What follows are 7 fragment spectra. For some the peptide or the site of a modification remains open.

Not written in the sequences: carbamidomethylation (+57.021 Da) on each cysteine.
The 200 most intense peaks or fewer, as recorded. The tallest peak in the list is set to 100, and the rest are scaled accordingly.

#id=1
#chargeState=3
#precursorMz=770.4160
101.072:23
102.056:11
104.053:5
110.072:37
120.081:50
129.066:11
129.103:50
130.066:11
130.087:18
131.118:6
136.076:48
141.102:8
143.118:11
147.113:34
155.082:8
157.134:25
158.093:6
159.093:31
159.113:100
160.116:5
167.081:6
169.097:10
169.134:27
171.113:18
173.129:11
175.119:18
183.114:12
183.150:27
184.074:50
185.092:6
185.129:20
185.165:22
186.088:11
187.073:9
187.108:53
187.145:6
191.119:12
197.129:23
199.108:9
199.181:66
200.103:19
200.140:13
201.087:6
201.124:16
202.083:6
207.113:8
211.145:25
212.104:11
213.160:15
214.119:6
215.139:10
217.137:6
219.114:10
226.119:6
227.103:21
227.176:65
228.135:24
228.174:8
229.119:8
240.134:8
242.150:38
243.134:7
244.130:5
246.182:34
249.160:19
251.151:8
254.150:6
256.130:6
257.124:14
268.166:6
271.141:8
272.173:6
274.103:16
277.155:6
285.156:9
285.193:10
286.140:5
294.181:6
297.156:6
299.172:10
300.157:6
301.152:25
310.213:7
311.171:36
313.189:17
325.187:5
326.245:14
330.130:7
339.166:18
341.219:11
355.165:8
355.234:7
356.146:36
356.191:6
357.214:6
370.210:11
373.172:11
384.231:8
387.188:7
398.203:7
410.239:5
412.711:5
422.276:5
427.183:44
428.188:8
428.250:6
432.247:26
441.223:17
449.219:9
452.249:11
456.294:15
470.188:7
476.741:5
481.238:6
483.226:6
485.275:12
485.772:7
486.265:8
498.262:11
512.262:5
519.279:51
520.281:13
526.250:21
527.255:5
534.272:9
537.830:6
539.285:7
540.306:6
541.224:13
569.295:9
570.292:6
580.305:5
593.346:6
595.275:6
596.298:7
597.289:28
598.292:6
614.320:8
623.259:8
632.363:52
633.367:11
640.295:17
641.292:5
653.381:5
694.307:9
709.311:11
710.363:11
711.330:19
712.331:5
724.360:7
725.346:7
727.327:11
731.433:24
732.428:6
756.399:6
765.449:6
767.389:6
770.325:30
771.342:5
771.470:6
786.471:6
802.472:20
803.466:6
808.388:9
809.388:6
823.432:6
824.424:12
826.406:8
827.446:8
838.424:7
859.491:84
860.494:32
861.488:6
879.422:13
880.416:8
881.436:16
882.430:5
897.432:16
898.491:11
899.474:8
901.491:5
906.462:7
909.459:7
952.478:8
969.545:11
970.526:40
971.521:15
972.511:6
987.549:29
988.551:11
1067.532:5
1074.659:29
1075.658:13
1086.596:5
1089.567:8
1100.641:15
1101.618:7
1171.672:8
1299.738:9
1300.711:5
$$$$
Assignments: no ion series assigned
Peptide call: unidentified
Measured neutral mass: 2308.226 Da

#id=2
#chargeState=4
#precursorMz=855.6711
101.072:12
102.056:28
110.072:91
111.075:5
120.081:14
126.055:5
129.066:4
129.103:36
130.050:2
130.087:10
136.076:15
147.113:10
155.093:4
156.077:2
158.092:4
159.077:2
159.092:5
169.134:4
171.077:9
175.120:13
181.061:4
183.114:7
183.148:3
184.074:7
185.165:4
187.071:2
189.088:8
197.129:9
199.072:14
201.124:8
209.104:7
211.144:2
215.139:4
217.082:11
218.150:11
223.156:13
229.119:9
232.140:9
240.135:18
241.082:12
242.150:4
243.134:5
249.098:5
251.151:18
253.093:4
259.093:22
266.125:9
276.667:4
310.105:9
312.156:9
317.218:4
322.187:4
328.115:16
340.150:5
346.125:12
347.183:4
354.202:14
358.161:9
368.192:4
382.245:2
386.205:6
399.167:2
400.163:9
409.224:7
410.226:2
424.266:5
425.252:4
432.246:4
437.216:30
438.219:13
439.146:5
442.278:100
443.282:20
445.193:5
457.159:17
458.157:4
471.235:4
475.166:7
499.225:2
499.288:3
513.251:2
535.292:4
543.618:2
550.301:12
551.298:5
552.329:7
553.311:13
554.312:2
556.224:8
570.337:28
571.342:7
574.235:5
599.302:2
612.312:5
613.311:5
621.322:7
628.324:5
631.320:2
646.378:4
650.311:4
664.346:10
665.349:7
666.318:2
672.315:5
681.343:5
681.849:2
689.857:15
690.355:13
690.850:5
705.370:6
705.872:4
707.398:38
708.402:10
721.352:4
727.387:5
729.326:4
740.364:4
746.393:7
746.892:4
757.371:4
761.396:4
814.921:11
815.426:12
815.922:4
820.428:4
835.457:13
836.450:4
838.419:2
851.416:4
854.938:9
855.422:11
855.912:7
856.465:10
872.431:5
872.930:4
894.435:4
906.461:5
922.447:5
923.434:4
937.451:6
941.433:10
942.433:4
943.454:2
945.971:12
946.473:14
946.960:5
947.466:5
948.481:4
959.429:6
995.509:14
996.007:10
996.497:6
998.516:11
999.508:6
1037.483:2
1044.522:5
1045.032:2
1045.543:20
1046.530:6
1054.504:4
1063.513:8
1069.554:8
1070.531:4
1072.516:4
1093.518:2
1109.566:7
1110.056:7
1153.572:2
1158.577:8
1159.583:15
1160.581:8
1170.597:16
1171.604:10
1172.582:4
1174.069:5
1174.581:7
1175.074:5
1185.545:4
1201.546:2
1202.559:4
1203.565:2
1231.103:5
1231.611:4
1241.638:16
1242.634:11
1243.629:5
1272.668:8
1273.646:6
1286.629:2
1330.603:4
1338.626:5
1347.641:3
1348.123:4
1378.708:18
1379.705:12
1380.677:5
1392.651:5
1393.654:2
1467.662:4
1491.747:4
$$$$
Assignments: 175.120 [y1 +R], 232.140 [y2 +G], 442.278 [y4 +PL], 570.337 [y5 +Q], 707.398 [y6 +H], 354.202 [y6(2+)], 835.457 [y7 +Q], 998.516 [y8 +Y], 1069.554 [y9 +A], 1170.597 [y10 +T], 1241.638 [y11 +A], 621.322 [y11(2+)], 1378.708 [y12 +H], 689.857 [y12(2+)], 746.393 [y13(2+) +L], 814.921 [y14(2+) +H], 543.618 [y14(3+)], 872.431 [y15(2+) +D], 945.971 [y16(2+) +F], 995.509 [y17(2+) +V], 1109.566 [y19(2+) +EV], 1174.069 [y20(2+) +E], 217.082 [b2 +ES], 346.125 [b3 +E], 475.166 [b4 +E], 574.235 [b5 +V], 959.429 [b8 +EKQ], 1072.516 [b9 +L], 1201.546 [b10 +E], 1330.603 [b11 +E], 838.419 [b14(2+) +VVF], 158.092 [y1-NH3], 424.266 [y4-H2O], 425.252 [y4-NH3], 553.311 [y5-NH3], 1153.572 [y10-NH3], 612.312 [y11-H2O(2+)], 681.343 [y12-NH3(2+)], 937.451 [y16-NH3(2+)], 199.072 [b2-H2O], 328.115 [b3-H2O], 457.159 [b4-H2O], 556.224 [b5-H2O], 941.433 [b8-H2O], 1054.504 [b9-H2O], 1202.559 [b21-NH3(2+)], 1347.641 [b23-H2O(2+)], 1348.123 [b23-NH3(2+)], 102.056 [a1], 189.088 [a2], 1044.522 [a9], 855.422 [precursor(4+)], 183.148 [int PL-CO], 201.124 [int EV-CO], 209.104 [int HA], 211.144 [int PL], 215.139 [int LE-CO], 223.156 [int HL-CO], 229.119 [int EV], 241.082 [int EE-H2O], 242.150 [int QL], 243.134 [int LE], 251.151 [int HL], 253.093 [int DH], 259.093 [int EE], 266.125 [int QH], 322.187 [int LHA], 340.150 [int EEV-H2O], 358.161 [int EEV], 368.192 [int EKQ-H2O], 386.205 [int EKQ], 400.163 [int FDH], 445.193 [int SEEV], 499.288 [int EKQL], 101.072 [immonium Q], 110.072 [immonium H], 120.081 [immonium F], 136.076 [immonium Y], 111.075 [immonium H iso1], 443.282 [y4 iso1], 554.312 [y5-NH3 iso1], 571.342 [y5 iso1], 681.849 [y12-NH3(2+) iso1], 690.355 [y12(2+) iso1], 708.402 [y6 iso1], 746.892 [y13(2+) iso1], 815.426 [y14(2+) iso1], 815.922 [y14(2+) iso2], 872.930 [y15(2+) iso1], 942.433 [b8-H2O iso1], 946.473 [y16(2+) iso1], 996.007 [y17(2+) iso1], 1171.604 [y10 iso1], 1242.634 [y11 iso1], 1243.629 [y11 iso2], 1379.705 [y12 iso1]
Peptide call: ESEEVEKQLEEVVFDHLHATAYQHQPLGR picked at isotope +1 - 99%
Molecular formula: C150H228N42O50 | Calculated monoisotopic mass: 3417.6589 Da | Protein's organism: Neurospora crassa | Measured neutral mass: 3418.655 Da (M+1 peak)

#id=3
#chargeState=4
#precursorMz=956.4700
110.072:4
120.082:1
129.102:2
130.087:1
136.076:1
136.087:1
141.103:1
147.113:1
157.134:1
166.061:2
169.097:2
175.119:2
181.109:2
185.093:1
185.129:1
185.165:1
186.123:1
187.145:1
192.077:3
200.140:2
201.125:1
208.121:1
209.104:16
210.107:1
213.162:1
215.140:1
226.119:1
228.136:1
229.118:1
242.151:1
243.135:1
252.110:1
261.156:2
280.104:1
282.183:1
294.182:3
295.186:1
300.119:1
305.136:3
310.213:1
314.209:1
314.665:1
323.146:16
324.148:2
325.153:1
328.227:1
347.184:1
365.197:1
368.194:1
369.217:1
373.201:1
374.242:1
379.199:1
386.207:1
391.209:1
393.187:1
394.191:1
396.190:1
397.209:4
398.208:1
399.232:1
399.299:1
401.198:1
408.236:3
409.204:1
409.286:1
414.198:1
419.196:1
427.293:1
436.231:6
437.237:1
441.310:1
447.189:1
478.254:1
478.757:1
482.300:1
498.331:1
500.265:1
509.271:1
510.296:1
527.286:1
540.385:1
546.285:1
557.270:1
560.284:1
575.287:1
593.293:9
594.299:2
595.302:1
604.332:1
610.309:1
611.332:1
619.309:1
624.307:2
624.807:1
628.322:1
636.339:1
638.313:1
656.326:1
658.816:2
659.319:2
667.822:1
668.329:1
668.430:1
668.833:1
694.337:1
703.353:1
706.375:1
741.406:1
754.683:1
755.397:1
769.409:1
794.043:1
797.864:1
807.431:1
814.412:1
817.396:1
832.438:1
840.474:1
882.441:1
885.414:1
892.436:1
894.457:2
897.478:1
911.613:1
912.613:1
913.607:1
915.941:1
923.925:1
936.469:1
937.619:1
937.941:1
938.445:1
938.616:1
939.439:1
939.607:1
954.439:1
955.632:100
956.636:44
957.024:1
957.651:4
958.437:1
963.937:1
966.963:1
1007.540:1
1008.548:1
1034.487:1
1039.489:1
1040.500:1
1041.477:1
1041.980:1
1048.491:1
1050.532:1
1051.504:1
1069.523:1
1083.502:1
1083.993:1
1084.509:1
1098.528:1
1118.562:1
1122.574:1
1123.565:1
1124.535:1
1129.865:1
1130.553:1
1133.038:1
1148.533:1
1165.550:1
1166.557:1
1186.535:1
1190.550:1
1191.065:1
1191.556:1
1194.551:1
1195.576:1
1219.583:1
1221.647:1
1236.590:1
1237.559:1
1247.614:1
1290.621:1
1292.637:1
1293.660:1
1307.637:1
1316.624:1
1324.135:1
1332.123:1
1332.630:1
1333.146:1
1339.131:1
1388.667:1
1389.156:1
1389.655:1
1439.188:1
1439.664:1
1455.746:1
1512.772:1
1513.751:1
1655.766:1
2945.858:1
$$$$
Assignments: 147.113 [y1 +K], 294.182 [y2 +F], 409.204 [y3 +D], 593.293 [y5 +PS], 706.375 [y6 +L], 807.431 [y7 +T], 894.457 [y8 +S], 1007.540 [y9 +I], 1122.574 [y10 +D], 1221.647 [y11 +V], 611.332 [y11(2+)], 1455.746 [y13 +YA], 1512.772 [y14 +G], 882.441 [y16(2+) +NH], 1040.500 [y19(2+) +TSQ], 892.436 [y24(3+)], 1388.667 [y25(2+) +T], 1439.188 [y26(2+) +T], 209.104 [b2 +AH], 323.146 [b3 +N], 436.231 [b4 +I], 604.332 [b6 +PA], 832.438 [b8 +LD], 1039.489 [b29(3+)], 129.102 [y1-H2O], 130.087 [y1-NH3], 575.287 [y5-H2O], 937.941 [y17-NH3(2+)], 1236.590 [y22-H2O(2+)], 305.136 [b3-H2O], 419.196 [b4-NH3], 814.412 [b8-H2O], 181.109 [a2], 408.236 [a4], 141.103 [int PA-CO], 157.134 [int AL-CO], 169.097 [int PA], 185.093 [int PS], 185.129 [int AL], 187.145 [int LT-CO], 200.140 [int NI-CO], 201.125 [int IS], 215.140 [int LT], 228.136 [int NI], 229.118 [int LD], 252.110 [int HN], 282.183 [int IPA], 300.119 [int PSD], 365.197 [int HNI], 397.209 [int PALD], 447.189 [int PSDF], 510.296 [int PALDL], 110.072 [immonium H], 120.082 [immonium F], 136.076 [immonium Y], 210.107 [b2 iso1], 295.186 [y2 iso1], 324.148 [b3 iso1], 325.153 [b3 iso2], 437.237 [b4 iso1], 594.299 [y5 iso1], 595.302 [y5 iso2], 938.445 [y17-NH3(2+) iso1], 1008.548 [y9 iso1]
Peptide call: AHNIPALDLTTGQCHITSQNHGYAVDISTLPSDFK picked at isotope +1 - 75% / AHNIPALDLTTGQ(+0.98)CHITSQNHGYAVDISTLPSDFK - 5% / AHNIPALDLTTGQCHITSQN(+0.98)HGYAVDISTLPSDFK - 5%
Protein's organism: Neurospora crassa | Measured neutral mass: 3821.851 Da (M+1 peak)

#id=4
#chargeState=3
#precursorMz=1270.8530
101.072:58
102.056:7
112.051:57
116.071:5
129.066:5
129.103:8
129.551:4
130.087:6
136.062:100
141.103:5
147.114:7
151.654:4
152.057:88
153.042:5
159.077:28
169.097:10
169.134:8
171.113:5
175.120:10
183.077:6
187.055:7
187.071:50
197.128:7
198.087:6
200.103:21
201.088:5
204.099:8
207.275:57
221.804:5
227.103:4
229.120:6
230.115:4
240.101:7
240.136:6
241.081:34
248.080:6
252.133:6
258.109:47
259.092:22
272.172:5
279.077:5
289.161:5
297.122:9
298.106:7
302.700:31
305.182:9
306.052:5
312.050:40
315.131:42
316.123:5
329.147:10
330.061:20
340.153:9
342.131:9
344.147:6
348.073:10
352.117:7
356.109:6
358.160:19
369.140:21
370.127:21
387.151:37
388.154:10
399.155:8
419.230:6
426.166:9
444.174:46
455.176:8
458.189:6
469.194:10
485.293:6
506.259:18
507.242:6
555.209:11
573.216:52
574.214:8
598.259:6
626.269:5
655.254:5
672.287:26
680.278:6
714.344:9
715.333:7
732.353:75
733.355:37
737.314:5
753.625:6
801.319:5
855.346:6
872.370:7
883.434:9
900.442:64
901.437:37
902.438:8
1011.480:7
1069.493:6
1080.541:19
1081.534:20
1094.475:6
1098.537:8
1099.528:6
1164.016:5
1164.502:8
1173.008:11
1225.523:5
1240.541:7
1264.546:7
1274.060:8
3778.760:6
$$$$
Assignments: 147.114 [y1 +K], 305.182 [y3 +GT], 419.230 [y4 +N], 506.259 [y5 +S], 732.353 [y7 +PE], 900.442 [y9 +PA], 680.278 [y12(2+) +T(+79.97)PT(+79.97)], 187.071 [b2 +DA], 315.131 [b3 +Q], 444.174 [b4 +E], 573.216 [b5 +E], 672.287 [b6 +V], 801.319 [b7 +E], 872.370 [b8 +A], 1225.523 [b24(2+)], 129.103 [y1-H2O], 130.087 [y1-NH3], 116.071 [y2-NH3(2+)], 714.344 [y7-H2O], 715.333 [y7-NH3], 358.160 [y7-NH3(2+)], 883.434 [y9-NH3], 1080.541 [y11-H3PO4], 297.122 [b3-H2O], 298.106 [b3-NH3], 426.166 [b4-H2O], 555.209 [b5-H2O], 655.254 [b6-NH3], 855.346 [b8-NH3], 159.077 [a2], 230.115 [int TAG], 329.147 [int AQE], 342.131 [int PED], 369.140 [int QEE-H2O], 387.151 [int QEE], 458.189 [int AQEE], 101.072 [immonium Q], 102.056 [immonium E], 388.154 [int QEE iso1], 574.214 [b5 iso1], 733.355 [y7 iso1]
Peptide call: DAQEEVEAPVPEDSHNADETAGSAT(+79.97)PT(+79.97)PAPESNGTK picked at isotope +2 - 25% / DAQEEVEAPVPEDSHNADETAGS(+79.97)AT(+79.97)PTPAPESNGTK picked at isotope +2 - 20% / DAQEEVEAPVPEDSHNADET(+79.97)AGSAT(+79.97)PTPAPESNGTK picked at isotope +2 - 10% / DAQEEVEAPVPEDSHNADET(+79.97)AGS(+79.97)ATPTPAPESNGTK picked at isotope +2 - 10%
Measured neutral mass: 3809.537 Da (M+2 peak)

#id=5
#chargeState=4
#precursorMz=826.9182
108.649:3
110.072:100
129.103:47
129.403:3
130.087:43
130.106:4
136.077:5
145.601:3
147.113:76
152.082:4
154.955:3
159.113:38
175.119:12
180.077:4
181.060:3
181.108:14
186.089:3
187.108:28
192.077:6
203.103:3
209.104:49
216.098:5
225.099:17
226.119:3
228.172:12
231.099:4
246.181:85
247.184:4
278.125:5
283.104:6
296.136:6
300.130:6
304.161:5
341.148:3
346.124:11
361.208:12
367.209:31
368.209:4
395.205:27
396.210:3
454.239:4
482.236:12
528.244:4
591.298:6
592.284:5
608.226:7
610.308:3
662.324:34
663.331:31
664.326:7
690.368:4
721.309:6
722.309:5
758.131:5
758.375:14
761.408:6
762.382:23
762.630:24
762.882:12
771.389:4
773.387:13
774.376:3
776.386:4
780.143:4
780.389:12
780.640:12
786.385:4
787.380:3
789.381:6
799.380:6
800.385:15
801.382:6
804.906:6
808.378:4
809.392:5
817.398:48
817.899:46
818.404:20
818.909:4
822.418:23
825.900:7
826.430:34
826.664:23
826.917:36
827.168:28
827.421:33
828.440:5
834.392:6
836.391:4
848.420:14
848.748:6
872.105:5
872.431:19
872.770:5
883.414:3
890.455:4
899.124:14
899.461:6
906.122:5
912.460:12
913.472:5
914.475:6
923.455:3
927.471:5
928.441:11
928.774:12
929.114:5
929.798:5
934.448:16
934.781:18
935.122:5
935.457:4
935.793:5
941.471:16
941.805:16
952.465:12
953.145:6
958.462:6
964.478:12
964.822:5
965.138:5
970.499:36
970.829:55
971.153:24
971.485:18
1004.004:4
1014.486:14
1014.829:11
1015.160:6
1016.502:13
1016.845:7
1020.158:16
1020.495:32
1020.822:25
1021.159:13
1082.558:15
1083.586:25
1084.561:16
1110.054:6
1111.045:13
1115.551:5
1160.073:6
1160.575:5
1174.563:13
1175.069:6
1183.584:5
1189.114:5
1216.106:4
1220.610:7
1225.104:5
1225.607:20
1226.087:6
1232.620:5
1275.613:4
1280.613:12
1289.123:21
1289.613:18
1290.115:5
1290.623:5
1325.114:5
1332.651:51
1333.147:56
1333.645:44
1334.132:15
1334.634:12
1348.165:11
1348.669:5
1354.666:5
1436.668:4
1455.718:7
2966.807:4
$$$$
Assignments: 147.113 [y1 +K], 246.181 [y2 +V], 361.208 [y3 +D], 181.108 [y3(2+)], 591.298 [y5 +TE], 690.368 [y6 +V], 761.408 [y7 +A], 912.460 [y16(2+)], 822.418 [y23(3+)], 1348.165 [y25(2+) +TE], 899.124 [y25(3+)], 1455.718 [y27(2+) +SQ], 1016.502 [y28(3+) +H], 762.630 [y28(4+)], 780.389 [y29(4+) +A], 187.108 [b2 +SV], 395.205 [b4 +AH], 482.236 [b5 +S], 528.244 [b11(2+)], 1160.073 [b22(2+)], 872.431 [b25(3+) +PQA], 129.103 [y1-H2O], 130.087 [y1-NH3], 228.172 [y2-H2O], 1004.004 [y18-NH3(2+)], 1189.114 [y22-NH3(2+)], 592.284 [b6-H2O], 159.113 [a2], 367.209 [a4], 454.239 [a5], 826.917 [precursor(4+)], 216.098 [int AGS], 278.125 [int AHS-H2O], 296.136 [int AHS], 341.148 [int N(+0.98)PQ], 346.124 [int TED], 110.072 [immonium H], 130.106 [y1-H2O iso1], 247.184 [y2 iso1], 368.209 [a4 iso1], 396.210 [b4 iso1], 762.882 [y28(4+) iso1], 780.640 [y29(4+) iso1], 827.168 [precursor(4+) iso1], 827.421 [precursor(4+) iso2], 872.770 [b25(3+) iso1], 899.461 [y25(3+) iso1], 1016.845 [y28(3+) iso1], 1160.575 [b22(2+) iso1], 1348.669 [y25(2+) iso1]
Peptide call: SVAHSQTEAGSLIAERPRPESN(+0.98)PQAVTEDVK - 50% / SVAHSQTEAGSLIAERPRPESNPQ(+0.98)AVTEDVK - 25% / SVAHSQTEAGSLIAERPRPESNPQAVTEDVK picked at isotope +1 - 10%
Measured neutral mass: 3303.644 Da

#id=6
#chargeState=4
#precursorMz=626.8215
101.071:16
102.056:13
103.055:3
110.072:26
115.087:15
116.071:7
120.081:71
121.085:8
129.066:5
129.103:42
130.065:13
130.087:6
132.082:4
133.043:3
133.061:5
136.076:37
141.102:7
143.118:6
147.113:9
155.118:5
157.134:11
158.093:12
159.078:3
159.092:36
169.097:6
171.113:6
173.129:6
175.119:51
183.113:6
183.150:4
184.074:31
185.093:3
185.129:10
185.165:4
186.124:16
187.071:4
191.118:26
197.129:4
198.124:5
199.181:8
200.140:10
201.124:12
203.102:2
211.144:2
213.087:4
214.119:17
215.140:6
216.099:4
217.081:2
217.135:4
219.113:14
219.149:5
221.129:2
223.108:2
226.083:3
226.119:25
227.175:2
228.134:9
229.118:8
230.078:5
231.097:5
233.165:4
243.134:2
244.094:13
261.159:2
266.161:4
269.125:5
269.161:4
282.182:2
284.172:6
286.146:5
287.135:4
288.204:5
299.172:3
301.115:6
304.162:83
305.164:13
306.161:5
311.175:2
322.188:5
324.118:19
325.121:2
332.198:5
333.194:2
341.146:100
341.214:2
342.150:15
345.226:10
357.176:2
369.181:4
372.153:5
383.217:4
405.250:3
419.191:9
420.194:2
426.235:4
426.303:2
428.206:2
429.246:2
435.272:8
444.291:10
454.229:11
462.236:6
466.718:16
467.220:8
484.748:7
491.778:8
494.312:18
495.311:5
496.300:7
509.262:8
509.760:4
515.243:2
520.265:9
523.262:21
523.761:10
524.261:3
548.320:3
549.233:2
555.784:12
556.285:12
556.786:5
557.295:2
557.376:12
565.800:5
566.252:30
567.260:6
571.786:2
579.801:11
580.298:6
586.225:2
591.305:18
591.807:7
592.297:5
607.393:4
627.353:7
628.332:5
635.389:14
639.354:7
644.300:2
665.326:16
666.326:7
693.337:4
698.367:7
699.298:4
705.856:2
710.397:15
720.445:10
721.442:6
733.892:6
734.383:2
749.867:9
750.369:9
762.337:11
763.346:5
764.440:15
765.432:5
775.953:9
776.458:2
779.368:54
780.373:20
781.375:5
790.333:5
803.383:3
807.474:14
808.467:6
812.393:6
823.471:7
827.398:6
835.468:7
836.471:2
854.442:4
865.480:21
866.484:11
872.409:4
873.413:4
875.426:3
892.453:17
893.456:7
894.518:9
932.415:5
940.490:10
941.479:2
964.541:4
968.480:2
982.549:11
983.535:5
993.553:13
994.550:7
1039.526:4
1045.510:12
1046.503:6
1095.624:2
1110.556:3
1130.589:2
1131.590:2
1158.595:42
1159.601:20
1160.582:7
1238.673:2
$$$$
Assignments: 175.119 [y1 +R], 304.162 [y2 +E], 419.191 [y3 +D], 566.252 [y4 +F], 665.326 [y5 +V], 779.368 [y6 +N], 892.453 [y7 +I], 219.113 [b2 +AF], 462.236 [b4 +KD], 803.383 [b7 +GFH], 466.718 [b8(2+) +E], 1045.510 [b9 +L], 523.262 [b9(2+)], 1158.595 [b10 +I], 579.801 [b10(2+)], 749.867 [b13(2+) +PQD], 158.093 [y1-NH3], 287.135 [y2-NH3], 549.233 [y4-NH3], 762.337 [y6-NH3], 875.426 [y7-NH3], 223.108 [b4-NH3(2+)], 854.442 [b15-NH3(2+)], 191.118 [a2], 341.146 [int PQD], 357.176 [int QDL], 454.229 [int IPQD], 101.071 [immonium Q], 102.056 [immonium E], 110.072 [immonium H], 120.081 [immonium F], 121.085 [immonium F iso1], 305.164 [y2 iso1], 342.150 [int PQD iso1], 420.194 [y3 iso1], 467.220 [b8(2+) iso1], 523.761 [b9(2+) iso1], 524.261 [b9(2+) iso2], 567.260 [y4 iso1], 580.298 [b10(2+) iso1], 666.326 [y5 iso1], 750.369 [b13(2+) iso1], 763.346 [y6-NH3 iso1], 780.373 [y6 iso1], 781.375 [y6 iso2], 893.456 [y7 iso1], 1159.601 [b10 iso1]
Peptide call: AFKDGFHELIPQDLINVFDER picked at isotope +1 - 99%
Molecular formula: C115H171N29O34 | Calculated monoisotopic mass: 2502.2543 Da | Protein's organism: Neurospora crassa | Measured neutral mass: 2503.257 Da (M+1 peak)

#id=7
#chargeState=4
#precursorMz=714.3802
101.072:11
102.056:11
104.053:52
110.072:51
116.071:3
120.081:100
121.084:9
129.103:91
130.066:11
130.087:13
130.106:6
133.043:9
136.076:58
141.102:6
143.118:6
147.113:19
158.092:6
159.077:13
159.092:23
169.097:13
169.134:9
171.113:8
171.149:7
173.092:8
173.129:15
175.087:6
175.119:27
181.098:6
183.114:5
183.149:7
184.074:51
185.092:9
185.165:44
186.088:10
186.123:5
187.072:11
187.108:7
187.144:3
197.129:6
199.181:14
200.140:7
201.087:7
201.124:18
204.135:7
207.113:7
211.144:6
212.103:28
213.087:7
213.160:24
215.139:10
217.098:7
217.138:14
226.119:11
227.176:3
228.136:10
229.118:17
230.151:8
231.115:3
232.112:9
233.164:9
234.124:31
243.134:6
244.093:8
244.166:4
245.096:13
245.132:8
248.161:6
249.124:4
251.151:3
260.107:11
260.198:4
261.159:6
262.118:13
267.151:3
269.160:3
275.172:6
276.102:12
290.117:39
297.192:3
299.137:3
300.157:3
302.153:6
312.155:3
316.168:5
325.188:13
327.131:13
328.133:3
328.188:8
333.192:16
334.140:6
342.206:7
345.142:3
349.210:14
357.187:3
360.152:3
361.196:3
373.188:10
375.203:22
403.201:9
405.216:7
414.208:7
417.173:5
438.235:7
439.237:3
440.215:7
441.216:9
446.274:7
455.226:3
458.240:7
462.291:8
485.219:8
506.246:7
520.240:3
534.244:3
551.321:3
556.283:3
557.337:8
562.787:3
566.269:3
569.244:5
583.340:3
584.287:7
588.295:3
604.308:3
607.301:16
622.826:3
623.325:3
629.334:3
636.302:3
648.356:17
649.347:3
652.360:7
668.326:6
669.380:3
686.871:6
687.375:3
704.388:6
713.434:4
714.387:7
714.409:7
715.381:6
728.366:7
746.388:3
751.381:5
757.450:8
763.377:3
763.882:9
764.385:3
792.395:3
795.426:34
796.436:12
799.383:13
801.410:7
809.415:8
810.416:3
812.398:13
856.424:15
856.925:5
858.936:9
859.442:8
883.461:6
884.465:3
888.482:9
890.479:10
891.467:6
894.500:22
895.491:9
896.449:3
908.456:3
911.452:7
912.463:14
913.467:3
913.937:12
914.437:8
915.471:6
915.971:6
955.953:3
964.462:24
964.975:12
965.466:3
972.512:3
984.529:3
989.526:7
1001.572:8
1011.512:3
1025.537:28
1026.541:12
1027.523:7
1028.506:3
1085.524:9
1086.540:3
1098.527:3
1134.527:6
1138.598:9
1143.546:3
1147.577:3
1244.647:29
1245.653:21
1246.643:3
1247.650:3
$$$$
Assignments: 147.113 [y1 +K], 333.192 [y2 +W], 446.274 [y3 +L], 583.340 [y4 +H], 746.388 [y5 +Y], 1147.577 [y10], 1244.647 [y11 +P], 622.826 [y11(2+)], 686.871 [y12(2+) +K], 801.410 [y15(2+) +AGT], 858.936 [y16(2+) +D], 915.471 [y17(2+) +I], 648.356 [y18(3+) +L], 213.160 [b2 +VL], 328.188 [b3 +D], 652.360 [b6 +PNI], 812.398 [b7 +C], 911.452 [b8 +V], 129.103 [y1-H2O], 130.087 [y1-NH3], 316.168 [y2-NH3], 185.165 [a2], 212.103 [int PGG], 244.093 [int DAG], 299.137 [int PGGS], 300.157 [int IDA], 325.188 [int PNI], 327.131 [int DPN], 345.142 [int DAGT], 373.188 [int ICV], 440.215 [int LDPN], 485.219 [int PNIC], 584.287 [int PNICV], 110.072 [immonium H], 133.043 [immonium C(cam)], 136.076 [immonium Y], 159.092 [immonium W], 130.106 [y1-H2O iso1], 328.133 [int DPN iso1], 623.325 [y11(2+) iso1], 687.375 [y12(2+) iso1], 859.442 [y16(2+) iso1], 912.463 [b8 iso1], 913.467 [b8 iso2], 915.971 [y17(2+) iso1], 1245.653 [y11 iso1]
Peptide call: VLDPNICVLIDAGTKPGGSSIYHLWK picked at isotope +1 - 90%
Molecular formula: C130H205N33O37S | Calculated monoisotopic mass: 2852.4895 Da | Protein's organism: Neurospora crassa | Measured neutral mass: 2853.492 Da (M+1 peak)

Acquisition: The sample under study is from Neurospora crassa. Proteins were proteolysed with trypsin. The measurements were made on Q Exactive.